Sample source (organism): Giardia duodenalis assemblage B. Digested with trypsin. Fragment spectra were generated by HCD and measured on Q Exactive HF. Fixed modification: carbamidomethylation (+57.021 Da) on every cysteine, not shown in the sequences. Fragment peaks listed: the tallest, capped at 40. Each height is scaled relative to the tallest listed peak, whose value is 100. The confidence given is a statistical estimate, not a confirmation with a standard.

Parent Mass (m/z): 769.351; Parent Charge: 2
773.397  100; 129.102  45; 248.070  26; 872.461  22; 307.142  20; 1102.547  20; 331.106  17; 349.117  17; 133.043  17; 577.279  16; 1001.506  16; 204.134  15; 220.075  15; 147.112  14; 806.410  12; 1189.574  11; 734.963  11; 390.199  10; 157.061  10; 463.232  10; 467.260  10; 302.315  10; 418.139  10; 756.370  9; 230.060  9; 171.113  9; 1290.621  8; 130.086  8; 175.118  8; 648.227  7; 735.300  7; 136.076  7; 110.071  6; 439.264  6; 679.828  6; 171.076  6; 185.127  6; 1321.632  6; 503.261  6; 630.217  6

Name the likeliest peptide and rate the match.
CSTSTEVPVNGVCK
Conf.: high

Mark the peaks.
773.397 -> y(7), 129.102 -> y(1)-H2O, 248.070 -> b(2), 872.461 -> y(8), 307.142 -> y(2), 1102.547 -> y(10), 331.106 -> b(3)-H2O, 349.117 -> b(3), 133.043 -> a(1), 577.279 -> y(5), 1001.506 -> y(9), 220.075 -> a(2), 147.112 -> y(1), 1189.574 -> y(11), 463.232 -> y(4), 467.260 -> internal PVNGV, 418.139 -> b(4)-H2O, 756.370 -> y(7)-NH3, 230.060 -> b(2)-H2O, 1290.621 -> y(12), 130.086 -> y(1)-NH3, 648.227 -> b(6)-H2O

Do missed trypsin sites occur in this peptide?
Zero.

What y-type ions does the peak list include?
y1, y2, y4, y5, y7, y8, y9, y10, y11 and y12.